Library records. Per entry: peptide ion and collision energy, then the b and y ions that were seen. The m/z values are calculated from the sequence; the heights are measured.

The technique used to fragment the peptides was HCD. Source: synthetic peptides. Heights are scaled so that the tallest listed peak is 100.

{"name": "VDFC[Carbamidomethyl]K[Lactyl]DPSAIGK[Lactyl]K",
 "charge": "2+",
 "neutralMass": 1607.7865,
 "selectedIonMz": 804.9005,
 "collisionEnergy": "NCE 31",
 "mz": [147.113,215.103,347.229,362.171,404.250,517.334,544.303,546.737,588.372,631.790,772.456,887.483,1087.599,1394.698],
 "intensity": [86.0,25.5,14.8,19.0,49.8,12.6,28.7,2.9,8.5,17.8,100.0,45.3,35.9,2.2],
 "ion": ["y1","b2","y2","b3","y3","y4","y9++","b9++","y5","b11++","y7","y8","y9","y11"]}

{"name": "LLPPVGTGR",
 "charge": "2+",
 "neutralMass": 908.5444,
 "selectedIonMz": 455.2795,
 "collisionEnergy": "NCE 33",
 "mz": [175.119,227.175,293.669,333.188,342.195,390.210,489.278,586.331,683.383],
 "intensity": [8.4,6.7,58.3,1.3,100.0,18.0,14.2,58.6,35.9],
 "ion": ["y1","b2","y6++","y3","y7++","y4","y5","y6","y7"]}

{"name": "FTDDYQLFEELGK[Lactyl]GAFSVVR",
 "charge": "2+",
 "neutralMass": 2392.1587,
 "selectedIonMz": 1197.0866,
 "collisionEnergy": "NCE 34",
 "mz": [175.119,249.123,274.187,460.288,479.177,735.415,876.470,992.552,1105.636,1234.679,1363.722,1510.790,1623.874],
 "intensity": [100.0,24.1,15.6,19.5,17.9,47.3,56.4,77.6,41.9,50.6,41.5,93.5,52.0],
 "ion": ["y1","b2","y2","y4","b4","y7","y15++","y9","y10","y11","y12","y13","y14"]}

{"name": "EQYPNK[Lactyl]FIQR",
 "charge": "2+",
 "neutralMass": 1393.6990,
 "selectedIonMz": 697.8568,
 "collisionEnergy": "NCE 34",
 "mz": [175.119,258.108,303.178,416.262,421.172,487.775,563.330,569.306,763.446,877.489,974.542,1137.605],
 "intensity": [13.3,25.5,7.9,9.0,2.6,28.0,10.8,5.4,9.8,14.9,100.0,28.7],
 "ion": ["y1","b2","y2","y3","b3","y7++","y4","y8++","y5","y6","y7","y8"]}

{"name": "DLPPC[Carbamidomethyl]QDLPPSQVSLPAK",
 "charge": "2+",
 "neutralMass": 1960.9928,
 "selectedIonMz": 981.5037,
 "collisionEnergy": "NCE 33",
 "mz": [147.113,218.150,229.118,315.203,326.171,423.224,428.287,512.295,515.319,614.387,711.313,818.922,826.340,829.478,867.448,926.531,939.424,1023.583,1136.667,1220.562,1251.694,1379.753,1636.836],
 "intensity": [33.7,8.3,10.8,94.1,3.6,2.0,8.8,2.1,13.5,3.7,44.9,5.9,6.8,2.5,100.0,9.2,10.5,73.9,14.8,3.9,5.7,3.1,7.3],
 "ion": ["y1","y2","b2","y3","b3","b4","y4","y10++","y5","y6","b6","y15++","b7","y8","y16++","y9","b8","y10","y11","b11","y12","y13","y15"]}

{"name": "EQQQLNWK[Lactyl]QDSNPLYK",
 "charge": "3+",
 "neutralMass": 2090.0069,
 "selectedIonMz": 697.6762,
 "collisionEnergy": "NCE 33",
 "mz": [147.113,258.108,310.176,482.740,514.226,520.313,627.310,634.356,721.388,836.415,853.431,927.432,964.473,1164.589],
 "intensity": [100.0,22.3,48.6,13.2,17.2,71.1,20.2,14.9,35.4,81.1,11.1,21.7,93.8,26.1],
 "ion": ["y1","b2","y2","y8++","b4","y4","b5","y5","y6","y7","y13++","b7","y8","y9"]}

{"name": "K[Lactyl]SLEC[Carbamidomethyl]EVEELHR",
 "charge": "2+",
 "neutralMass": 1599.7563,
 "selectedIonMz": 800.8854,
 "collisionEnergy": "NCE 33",
 "mz": [175.119,288.155,312.178,425.262,588.758,911.458,1176.509],
 "intensity": [16.2,1.0,9.7,0.8,15.2,1.5,100.0],
 "ion": ["y1","b2","y2","y3","b9++","y7","b9"]}

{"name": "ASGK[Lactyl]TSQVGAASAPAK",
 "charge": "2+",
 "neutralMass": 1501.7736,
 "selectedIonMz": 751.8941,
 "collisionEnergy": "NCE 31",
 "mz": [147.113,159.076,216.098,218.150,315.203,386.240,416.214,450.251,473.272,517.262,544.309,559.278,594.796,604.294,615.346,644.349,672.367,716.376,732.352,771.436,831.421,888.442,899.495,959.479,986.527,1030.516,1087.574,1117.548,1285.638,1287.690],
 "intensity": [32.3,15.1,5.8,7.9,97.0,29.4,34.4,1.3,18.0,13.9,27.1,2.1,0.4,7.5,11.0,23.0,100.0,0.9,3.4,57.1,9.8,1.1,14.5,2.0,80.4,0.6,63.2,3.6,2.0,3.5],
 "ion": ["y1","b2","b3","y2","y3","y4","b4","y10++","y5","b5","y6","b12++","b13++","b6","y7","y13++","y8","y15++","b7","y9","b8","b9","y10","b10","y11","b11","y12","b12","b14","y13"]}

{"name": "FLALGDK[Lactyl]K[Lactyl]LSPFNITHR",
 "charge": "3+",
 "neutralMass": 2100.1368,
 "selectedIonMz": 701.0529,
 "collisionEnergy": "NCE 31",
 "mz": [156.593,175.119,207.116,261.160,263.658,312.178,320.680,332.197,409.226,413.226,442.741,445.281,486.257,502.302,526.310,609.342,617.329,642.857,742.915,787.421,788.424,800.428,817.445,828.939,884.474,885.481,920.999,971.506,977.541,1017.562,1084.590,1217.678,1284.706,1484.822],
 "intensity": [3.6,45.8,15.5,100.0,3.7,30.9,4.9,67.2,3.3,31.7,52.1,1.9,28.3,2.2,5.9,3.5,2.6,10.7,11.9,9.6,8.8,9.7,3.2,39.3,82.1,43.0,33.5,87.6,3.2,3.6,38.4,1.6,12.0,1.0],
 "ion": ["y2++","y1","y3++","b2","y4++","y2","y5++","b3","b7++","y3","y7++","b4","y8++","b5","y4","b10++","b6","y10++","y11++","y6","b13++","y12++","b7","y13++","y7","y14++","y15++","y8","y16++","b8","y9","b10","y10","y11"]}

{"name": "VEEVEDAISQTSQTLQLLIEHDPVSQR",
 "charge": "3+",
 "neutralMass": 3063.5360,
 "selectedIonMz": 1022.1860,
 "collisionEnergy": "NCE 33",
 "mz": [175.119,229.118,303.178,358.161,390.210,419.712,457.229,484.233,586.331,597.317,701.299,701.358,772.336,774.431,824.954,838.417,885.420,932.500,967.459,983.024,1047.053,1080.543,1090.569,1147.111,1182.630,1193.627,1240.143,1304.664,1306.711,1354.198,1418.720,1434.770,1547.854,1648.902,1776.960,1863.992],
 "intensity": [12.7,51.5,2.3,48.1,8.6,1.1,6.8,1.5,100.0,1.2,2.9,13.9,6.5,1.9,3.1,21.0,1.7,5.0,33.6,6.9,2.7,24.7,19.8,6.1,4.1,24.2,4.0,4.5,14.6,1.7,3.4,14.4,7.3,6.7,1.4,2.7],
 "ion": ["y1","b2","y2","b3","y3","y7++","b4","y8++","y5","y10++","b6","y6","b7","y13++","y14++","y7","b8","y16++","y8","y17++","y18++","y9","y19++","y20++","y21++","y10","y22++","y23++","y11","y24++","y25++","y12","y13","y14","y15","y16"]}

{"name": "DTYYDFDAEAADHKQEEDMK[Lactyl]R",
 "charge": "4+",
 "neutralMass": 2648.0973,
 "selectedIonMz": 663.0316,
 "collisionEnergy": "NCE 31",
 "mz": [175.119,217.082,375.235,375.676,379.185,380.145,424.872,504.227,506.276,510.572,568.274,577.265,615.607,621.302,636.804,658.235,664.630,694.317,702.973,729.836,750.345,757.327,765.354,811.682,829.876,845.364,865.394,879.388,920.331,922.908,996.442,1007.446,1053.955,1135.487,1272.600,1387.627,1458.664,1529.701],
 "intensity": [74.8,92.2,8.4,2.6,7.8,19.0,0.9,7.8,35.3,3.3,28.0,12.0,20.9,21.7,55.3,2.1,21.6,10.9,35.3,49.4,13.1,22.0,57.8,8.5,45.7,8.4,87.5,16.2,0.6,100.0,59.4,26.6,58.2,31.6,8.0,6.2,1.6,2.4],
 "ion": ["y1","b2","y2","y5++","y8+++","b3","y9+++","y7++","y3","y12+++","y8++","y14+++","y15+++","y4","y9++","b5","y16+++","y10++","y17+++","y11++","y5","y18+++","y12++","y19+++","y13++","y20+++","y14++","y6","b7","y15++","y16++","y7","y17++","y18++","y9","y10","y11","y12"]}

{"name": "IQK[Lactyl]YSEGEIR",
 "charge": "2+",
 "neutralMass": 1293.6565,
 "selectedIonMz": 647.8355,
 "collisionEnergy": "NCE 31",
 "mz": [175.119,242.150,288.203,417.246,427.206,442.266,474.267,527.264,591.293,603.310,605.329,690.342,692.361,853.405,1007.468,1053.521],
 "intensity": [38.2,38.7,19.9,1.6,1.1,31.9,18.7,6.3,8.3,12.7,10.4,51.9,1.7,76.5,1.4,100.0],
 "ion": ["y1","b2","y2","y3","y7++","b3","y4","y8++","y9++","y5","b4","y6","b5","y7","b8","y8"]}

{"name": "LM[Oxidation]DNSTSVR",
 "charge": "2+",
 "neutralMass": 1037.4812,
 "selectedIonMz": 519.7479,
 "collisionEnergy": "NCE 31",
 "mz": [175.119,261.127,274.187,361.219,376.154,462.267,463.206,490.197,549.299,577.229,663.342,778.369,864.377,925.404],
 "intensity": [97.8,15.9,2.7,9.8,8.7,13.0,10.2,17.2,16.8,0.9,27.8,100.0,2.1,23.1],
 "ion": ["y1","b2","y2","y3","b3","y4","y8++","b4","y5","b5","y6","y7","b8","y8"]}